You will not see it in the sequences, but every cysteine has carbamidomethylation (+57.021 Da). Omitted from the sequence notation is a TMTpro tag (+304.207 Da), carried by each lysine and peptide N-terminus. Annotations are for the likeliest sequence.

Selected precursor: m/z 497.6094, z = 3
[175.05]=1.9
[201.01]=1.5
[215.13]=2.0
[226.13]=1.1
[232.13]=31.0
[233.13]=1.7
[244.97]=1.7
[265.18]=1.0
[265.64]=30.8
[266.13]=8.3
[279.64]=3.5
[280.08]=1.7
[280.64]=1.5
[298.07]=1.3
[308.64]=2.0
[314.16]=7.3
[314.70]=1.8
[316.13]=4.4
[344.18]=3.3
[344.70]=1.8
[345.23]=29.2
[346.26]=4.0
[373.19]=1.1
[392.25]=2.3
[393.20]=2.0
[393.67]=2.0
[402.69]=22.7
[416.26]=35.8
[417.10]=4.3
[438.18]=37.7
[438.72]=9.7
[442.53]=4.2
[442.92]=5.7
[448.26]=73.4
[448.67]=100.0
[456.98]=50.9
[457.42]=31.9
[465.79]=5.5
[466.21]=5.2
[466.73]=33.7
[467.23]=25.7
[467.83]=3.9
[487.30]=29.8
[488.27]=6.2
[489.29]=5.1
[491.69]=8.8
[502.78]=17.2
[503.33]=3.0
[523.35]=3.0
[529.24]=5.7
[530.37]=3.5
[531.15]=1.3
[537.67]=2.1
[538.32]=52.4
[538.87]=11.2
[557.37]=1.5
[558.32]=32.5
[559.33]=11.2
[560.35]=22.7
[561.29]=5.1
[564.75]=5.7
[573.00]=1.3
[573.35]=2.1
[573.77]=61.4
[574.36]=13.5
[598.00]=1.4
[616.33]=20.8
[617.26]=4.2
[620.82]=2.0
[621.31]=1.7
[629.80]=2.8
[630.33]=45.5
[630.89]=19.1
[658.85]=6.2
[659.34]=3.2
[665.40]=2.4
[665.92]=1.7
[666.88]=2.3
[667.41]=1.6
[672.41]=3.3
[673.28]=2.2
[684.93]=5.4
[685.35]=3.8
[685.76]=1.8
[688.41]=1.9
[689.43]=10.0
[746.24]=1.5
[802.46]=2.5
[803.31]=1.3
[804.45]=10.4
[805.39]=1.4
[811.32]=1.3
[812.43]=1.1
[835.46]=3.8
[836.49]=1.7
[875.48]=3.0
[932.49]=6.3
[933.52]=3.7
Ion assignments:
| m/z | ion |
|---|---|
| 232.13 | y2 |
| 345.23 | y3 |
| 416.26 | y4 |
| 487.30 | y5 |
| 616.33 | y6 |
| 344.18 | y7++ |
| 802.46 | y8 |
| 466.21 | y9++ |
| 560.35 | b3 |
| 689.43 | b4 |
| 804.45 | b5 |
| 402.69 | b5++ |
| 875.48 | b6 |
| 438.18 | b6++ |
| 502.78 | b7++ |
| 538.32 | b8++ |
| 573.77 | b9++ |
| 630.33 | b10++ |
| 658.85 | b11++ |
| 215.13 | y2-NH3 |
| 491.69 | parent-H2O+++ |
| 417.10 | y4 isotope |
| 488.27 | y5 isotope |
| 561.29 | b3 isotope |
| 617.26 | y6 isotope |
| 803.31 | y8 isotope |
| 805.39 | b5 isotope |
Ranked matches:
- LAAEDAEAALGR - secure, 99%
Modified residues: only the fixed ones; Intensity explained: 44%; Backbone bonds with an ion: 9 of 11; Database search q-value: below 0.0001; From protein: 3-hydroxybutyryl-CoA dehydrogenase, 3-hydroxyacyl-CoA dehydrogenase (KY5_5502, A0A291QFE2); Position in protein: 58-69; Species: Streptomyces formicae; Measured neutral mass: 1489.806 Da

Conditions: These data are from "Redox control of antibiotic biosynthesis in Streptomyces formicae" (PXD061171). organism=Streptomyces formicae. Peptides were produced with trypsin as the protease. The peptide ions were fragmented by CID; the mass spectrometer was Orbitrap Eclipse. MS2 resolution: low (0.5 m/z tolerance).